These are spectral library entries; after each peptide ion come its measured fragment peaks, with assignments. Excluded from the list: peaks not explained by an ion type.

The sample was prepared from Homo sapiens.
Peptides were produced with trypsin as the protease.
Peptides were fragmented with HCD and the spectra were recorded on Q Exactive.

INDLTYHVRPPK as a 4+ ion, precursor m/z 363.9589
110.073,684 Imm-H; 129.104,471 y1-H2O
130.088,132 y1-NH3; 136.077,886 Imm-Y
147.115,220 y1; 211.110,90 b2-NH3
244.171,176 y2; 333.192,93 y8^3
341.223,255 y3; 367.232,999 y6^2
393.243,80 int. HVR; 402.184,136 int. TYH
448.766,488 y7^2; 490.287,89 y8-H2O^2
497.328,277 y4; 499.289,830 y8^2
555.828,190 y9^2; 557.300,102 b5
596.396,605 y5; 613.350,208 y10^2
733.456,364 y6
How sure: secure

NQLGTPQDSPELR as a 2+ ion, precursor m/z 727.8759
101.072,184 Imm-Q; 102.056,108 Imm-E
175.121,220 y1; 226.082,271 b2-NH3
243.111,999 b2; 288.206,118 y2
339.175,73 b3-NH3; 356.197,305 b3
413.225,68 b4; 471.245,175 y8^2
601.341,303 y5; 716.366,102 y6
718.868,102 precursor-H2O^2; 941.481,978 y8
1081.538,95 y10-H2O; 1099.554,609 y10
1212.642,293 y11
How sure: secure

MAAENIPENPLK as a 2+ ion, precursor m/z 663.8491
102.056,55 Imm-E; 104.054,170 Imm-M
129.104,175 y1-H2O; 130.089,86 y1-NH3
147.115,270 y1; 175.092,243 a2
203.088,294 b2; 260.198,109 y2
274.124,209 b3; 315.132,141 int. AEN
341.149,109 int. PEN; 357.258,167 y3
375.170,33 a4; 403.172,52 b4
454.249,59 y8-NH3^2; 500.191,43 b5-NH3
517.220,83 b5; 600.351,35 y5
630.295,61 b6; 680.365,53 y6-NH3
697.396,999 y6; 810.479,124 y7
924.526,161 y8; 1053.558,132 y9
1124.599,164 y10; 1195.659,59 y11
How sure: secure

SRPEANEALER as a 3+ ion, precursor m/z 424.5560
102.056,587 Imm-E; 112.089,74 Imm-R-NH3
175.121,576 y1; 227.115,284 b2-NH3
244.144,152 b2; 304.164,467 y2
341.200,65 b3; 384.180,84 b7-NH3^2
392.690,83 b7^2; 393.194,118 y7-NH3^2
400.229,114 y3-NH3; 417.250,999 y3
470.238,417 b4; 471.252,75 y4-NH3
488.286,594 y4; 513.288,100 a5
523.264,130 b5-H2O; 541.290,502 b5
599.319,62 y5-H2O; 617.338,262 y5
655.319,446 b6; 767.340,122 b7-NH3
784.370,205 b7; 838.372,84 b8-NH3
How sure: secure